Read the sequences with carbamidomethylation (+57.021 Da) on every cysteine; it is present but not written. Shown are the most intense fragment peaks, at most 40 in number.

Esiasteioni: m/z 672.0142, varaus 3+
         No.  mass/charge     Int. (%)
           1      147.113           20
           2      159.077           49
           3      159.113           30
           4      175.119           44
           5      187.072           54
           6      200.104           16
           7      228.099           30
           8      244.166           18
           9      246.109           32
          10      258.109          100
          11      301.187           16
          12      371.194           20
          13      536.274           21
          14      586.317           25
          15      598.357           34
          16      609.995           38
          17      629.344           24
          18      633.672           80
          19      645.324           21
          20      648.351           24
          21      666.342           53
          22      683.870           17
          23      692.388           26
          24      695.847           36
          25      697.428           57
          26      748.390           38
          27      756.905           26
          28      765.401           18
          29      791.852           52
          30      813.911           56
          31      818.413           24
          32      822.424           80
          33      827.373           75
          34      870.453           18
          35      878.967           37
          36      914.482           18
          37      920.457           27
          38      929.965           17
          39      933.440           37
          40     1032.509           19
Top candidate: DAALMEAARANNVQEVRR (90%)
PTMs: none | Elemental formula: C81H140N30O28S | Calculated mass: 2013.0174 Da | Precursor error: +1.7 ppm | Intensity explained: 58% | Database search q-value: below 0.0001 | Protein match: Mitochondrial disaggregase (Clpb, Q60649) | Position in protein: 135-152 | Observed mass: 2013.021 Da | Order not fixed by the main ion series: A7-R17
Fragment ions: y1 = 175.12, y12^2 = 692.39, y13^2 = 756.91, y14^2 = 822.42, y15^2 = 878.97, y15^3 = 586.32, y16^2 = 914.48, y16^3 = 610.00, y17^3 = 633.67, b2 = 187.07, b3 = 258.11, b4 = 371.19, b17^2 = 920.46, y11-NH3^2 = 648.35, y12-NH3^2 = 683.87, y13-NH3^2 = 748.39, y14-NH3^2 = 813.91, y15-NH3^2 = 870.45, a2 = 159.08, parent-NH3^3 = 666.34

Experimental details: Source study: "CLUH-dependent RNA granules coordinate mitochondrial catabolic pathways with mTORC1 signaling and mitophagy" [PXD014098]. The sample was obtained from Mus musculus. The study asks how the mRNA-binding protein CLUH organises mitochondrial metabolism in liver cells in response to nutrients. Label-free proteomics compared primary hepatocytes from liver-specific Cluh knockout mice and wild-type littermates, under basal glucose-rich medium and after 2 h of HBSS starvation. Sample conditions: material: primary hepatocytes; genotype: liver-specific Cluh knockout. Protease for the digest: trypsin. Fragmentation was carried out by HCD, with Q Exactive as the instrument.